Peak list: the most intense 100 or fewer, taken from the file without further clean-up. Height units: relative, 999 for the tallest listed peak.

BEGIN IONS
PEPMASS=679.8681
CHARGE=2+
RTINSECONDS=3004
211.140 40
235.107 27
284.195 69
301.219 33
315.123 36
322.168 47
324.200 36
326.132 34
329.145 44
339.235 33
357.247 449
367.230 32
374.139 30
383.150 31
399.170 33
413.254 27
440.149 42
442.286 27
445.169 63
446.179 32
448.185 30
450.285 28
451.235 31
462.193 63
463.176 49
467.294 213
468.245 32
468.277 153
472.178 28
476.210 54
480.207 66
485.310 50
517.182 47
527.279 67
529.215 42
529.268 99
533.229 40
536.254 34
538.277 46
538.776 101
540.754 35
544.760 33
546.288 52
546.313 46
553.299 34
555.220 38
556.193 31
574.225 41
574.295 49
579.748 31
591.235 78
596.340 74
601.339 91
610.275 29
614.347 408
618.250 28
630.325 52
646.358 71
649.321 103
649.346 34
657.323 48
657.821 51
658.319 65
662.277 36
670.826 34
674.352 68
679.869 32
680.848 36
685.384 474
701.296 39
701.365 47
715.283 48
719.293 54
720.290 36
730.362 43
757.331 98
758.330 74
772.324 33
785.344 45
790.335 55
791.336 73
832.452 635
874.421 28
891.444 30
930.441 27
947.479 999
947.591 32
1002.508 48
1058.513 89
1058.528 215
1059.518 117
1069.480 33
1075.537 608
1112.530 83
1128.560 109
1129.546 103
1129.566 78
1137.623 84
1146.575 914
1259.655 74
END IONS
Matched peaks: b3 284.195, internal-AEQ 329.145, y3-H2O 339.235, y3 357.247, internal-AQDF 462.193, internal-DFAE 463.176, y4-H2O 467.294, internal-EQPI 468.245, y4-NH3 468.277, internal-FAEQ 476.210, y4 485.310, b5 527.279, y9-H2O 2+ 529.268, y9 2+ 538.277, y5-H2O 596.340, y5 614.347, y11 2+ 630.325, b6-NH3 657.323, b6 674.352, precursor 2+ 679.869, y6 685.384, y7 832.452, b8 874.421, y8 947.479, y9-NH3 1058.513, y9-NH3 13C 1059.518, y9 1075.537, y10-H2O 1128.560, y10-NH3 1129.546, y10-H2O 13C 1129.566, y10 1146.575, y11 1259.655
Proposed peptides:
#1 VLAQDFAEQPIK (prob. 99%)
Mods: none
Elemental formula: C62H99N15O19
Mass error: -1.9 ppm
Matched intensity: 66%
Backbone bonds with an ion: 9 of 11
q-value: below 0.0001
Observed mass: 1357.722 Da
Residues the ladder does not order: P10-K12

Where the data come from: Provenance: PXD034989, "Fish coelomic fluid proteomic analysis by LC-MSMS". Protease used: trypsin. MS/MS acquired on timsTOF Pro.